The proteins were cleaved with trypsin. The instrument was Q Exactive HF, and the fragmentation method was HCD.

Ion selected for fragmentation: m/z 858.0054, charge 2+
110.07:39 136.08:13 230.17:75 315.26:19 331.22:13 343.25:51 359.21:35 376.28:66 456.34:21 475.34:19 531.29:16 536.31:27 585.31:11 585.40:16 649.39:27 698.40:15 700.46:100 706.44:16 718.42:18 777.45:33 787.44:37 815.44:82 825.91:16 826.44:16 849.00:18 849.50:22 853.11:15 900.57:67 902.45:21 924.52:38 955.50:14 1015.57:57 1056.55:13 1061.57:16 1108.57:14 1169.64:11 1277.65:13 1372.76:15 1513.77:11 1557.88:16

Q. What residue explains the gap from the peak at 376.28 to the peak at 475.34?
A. The gap comes to 99.06. The residue that fits is valine (V), residue mass 99.07.

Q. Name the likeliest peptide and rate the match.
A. [TMT6plex]-ILEDN[Deamidated]SIPQVK[TMT6plex]
ID confidence: firm

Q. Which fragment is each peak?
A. whole tag at 230.17, a1+ at 315.26, b1+ at 343.25, y1+ at 376.28, b2+ at 456.34, y2+ at 475.34, y4+ at 700.46, a5+ at 787.44, b5+ at 815.44, prec-H2O++ at 849.00, prec-H2O++ M+1 at 849.50, y6+ at 900.57, y10+ at 1372.76